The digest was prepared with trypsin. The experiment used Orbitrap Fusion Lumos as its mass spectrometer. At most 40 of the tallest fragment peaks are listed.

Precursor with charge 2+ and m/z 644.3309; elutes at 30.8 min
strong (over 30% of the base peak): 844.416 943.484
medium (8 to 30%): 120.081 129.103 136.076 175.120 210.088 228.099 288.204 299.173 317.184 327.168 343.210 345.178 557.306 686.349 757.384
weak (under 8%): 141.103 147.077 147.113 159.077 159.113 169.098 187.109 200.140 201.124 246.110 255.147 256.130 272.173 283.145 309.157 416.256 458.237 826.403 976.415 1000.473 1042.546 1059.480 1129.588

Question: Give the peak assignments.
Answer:
mz,ion
175.12,y1 +R
272.17,y2 +P
343.21,y3 +A
458.24,y4 +D
557.31,y5 +V
686.35,y6 +E
757.38,y7 +A
844.42,y8 +S
943.48,y9 +V
1129.59,y11 +SV
159.08,b2 +AS
246.11,b3 +S
345.18,b4 +V
255.15,y2-NH3
826.40,y8-H2O
228.10,b3-H2O
327.17,b4-H2O
317.18,a4
141.10,int. AP-CO
159.11,int. SV-CO
169.10,int. AP
187.11,int. SV

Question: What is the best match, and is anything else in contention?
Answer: ASSVVSAEVDAPR
Match probability: 99%
Other contenders: none close

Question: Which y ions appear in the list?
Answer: y1, y2, y3, y4, y5, y6, y7, y8, y9 and y11.